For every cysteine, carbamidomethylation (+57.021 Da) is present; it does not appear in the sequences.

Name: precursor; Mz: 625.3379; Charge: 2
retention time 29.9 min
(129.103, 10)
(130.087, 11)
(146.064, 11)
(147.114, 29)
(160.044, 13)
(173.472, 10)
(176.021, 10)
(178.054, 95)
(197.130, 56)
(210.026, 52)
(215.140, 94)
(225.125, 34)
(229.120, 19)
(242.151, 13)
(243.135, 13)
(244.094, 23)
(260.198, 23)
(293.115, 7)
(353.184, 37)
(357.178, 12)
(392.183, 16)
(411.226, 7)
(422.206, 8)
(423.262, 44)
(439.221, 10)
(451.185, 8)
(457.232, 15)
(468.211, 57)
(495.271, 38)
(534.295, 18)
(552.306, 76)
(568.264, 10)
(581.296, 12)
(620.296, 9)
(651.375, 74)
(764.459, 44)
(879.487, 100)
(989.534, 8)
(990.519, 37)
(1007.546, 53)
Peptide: ELQDLVEYLK
Estimated probability: 99%
PTMs: none | Chemical formula: C57H92N12O19 | Theoretical neutral mass: 1248.6602 Da | Intensity explained: 75% | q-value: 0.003 | Termini: one end was not made by the enzyme
Peaks accounted for: 147.114 is y1, 260.198 is y2, 423.262 is y3, 552.306 is y4, 651.375 is y5, 764.459 is y6, 879.487 is y7, 1007.546 is y8, 243.135 is b2, 129.103 is y1-H2O, 130.087 is y1-NH3, 534.295 is y4-H2O, 989.534 is y8-H2O, 990.519 is y8-NH3, 495.271 is y8-H2O++, 225.125 is b2-H2O, 353.184 is b3-H2O, 468.211 is b4-H2O, 581.296 is b5-H2O, 215.140 is a2, 229.120 is DL internal, 242.151 is LQ internal, 244.094 is QD internal, 293.115 is EY internal, 357.178 is LQD internal, 392.183 is VEY internal, 457.232 is DLVE internal

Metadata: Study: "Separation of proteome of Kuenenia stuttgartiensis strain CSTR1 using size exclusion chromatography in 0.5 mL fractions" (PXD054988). Sample origin: Candidatus Kuenenia stuttgartensis. Recorded for this sample: run type: fraction series; strain: CSTR1; material: cell extract; extract: size exclusion fraction F17 (0.5 mL); fraction: F17. Protease used: trypsin. Instrument: Orbitrap Fusion; fragmentation: HCD.